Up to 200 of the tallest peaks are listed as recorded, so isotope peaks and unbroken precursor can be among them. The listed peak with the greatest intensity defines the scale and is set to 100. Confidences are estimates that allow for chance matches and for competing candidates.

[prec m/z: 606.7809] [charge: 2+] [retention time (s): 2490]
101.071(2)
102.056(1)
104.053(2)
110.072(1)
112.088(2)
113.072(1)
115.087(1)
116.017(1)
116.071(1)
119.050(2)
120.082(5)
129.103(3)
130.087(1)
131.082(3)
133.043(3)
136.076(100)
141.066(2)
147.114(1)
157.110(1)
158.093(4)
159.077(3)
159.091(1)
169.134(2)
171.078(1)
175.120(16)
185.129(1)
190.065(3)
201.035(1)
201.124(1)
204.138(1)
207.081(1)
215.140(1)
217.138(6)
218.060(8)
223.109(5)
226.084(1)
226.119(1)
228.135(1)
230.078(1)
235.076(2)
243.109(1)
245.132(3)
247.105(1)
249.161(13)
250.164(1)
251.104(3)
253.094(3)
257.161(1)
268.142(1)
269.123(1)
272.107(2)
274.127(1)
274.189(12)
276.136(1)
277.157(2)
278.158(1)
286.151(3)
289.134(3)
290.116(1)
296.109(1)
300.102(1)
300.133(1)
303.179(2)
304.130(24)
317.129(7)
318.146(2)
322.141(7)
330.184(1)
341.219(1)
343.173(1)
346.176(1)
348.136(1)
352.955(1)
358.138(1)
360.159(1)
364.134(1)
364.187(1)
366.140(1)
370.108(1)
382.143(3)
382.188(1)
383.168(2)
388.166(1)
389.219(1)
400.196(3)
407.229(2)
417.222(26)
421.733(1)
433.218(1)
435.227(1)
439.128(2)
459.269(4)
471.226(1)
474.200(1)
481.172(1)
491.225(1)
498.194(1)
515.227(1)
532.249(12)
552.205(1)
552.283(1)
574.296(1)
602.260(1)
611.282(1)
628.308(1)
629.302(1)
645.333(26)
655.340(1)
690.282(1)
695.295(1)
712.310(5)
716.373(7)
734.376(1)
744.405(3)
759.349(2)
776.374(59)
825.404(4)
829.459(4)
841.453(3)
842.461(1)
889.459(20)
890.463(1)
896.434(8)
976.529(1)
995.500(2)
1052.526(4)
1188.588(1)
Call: C[Carbamidomethyl]GVAIC[Carbamidomethyl]YDVR (prob. 99%)
Mods: carbamidomethylation on C1 and carbamidomethylation on C6; Elemental formula: C50H81N15O16S2; Precursor error: +3.7 ppm; Explained intensity: 37%; Measured neutral mass: 1211.547 Da
Marked peaks: 112.088 (immonium R-NH3); 133.043 (a1); 136.076 (immonium Y); 157.110 (y1-H2O); 158.093 (y1-NH3); 175.120 (y1); 190.065 (a2); 218.060 (b2); 228.135 (int. GVA); 257.161 (y2-NH3); 274.189 (y2); 289.134 (a3); 317.129 (b3); 341.219 (int. GVAI); 388.166 (b4); 389.219 (y3); 439.128 (int. C[Carbamidomethyl]YD); 552.283 (y4); 712.310 (y5); 825.404 (y6); 896.434 (y7); 995.500 (y8); 1052.526 (y9)
Likely co-fragmented peptide: ASYIMLDNQR/2 at m/z 605.80, with 159.077 (b2); 303.179 (y2); 322.141 (b3); 417.222 (y3); 435.227 (b4); 532.249 (y4); 645.333 (y5); 776.374 (y6); 889.459 (y7)

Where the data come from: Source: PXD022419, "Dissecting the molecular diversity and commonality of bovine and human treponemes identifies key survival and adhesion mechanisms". Proteins were cut into peptides with trypsin. Run on Q Exactive.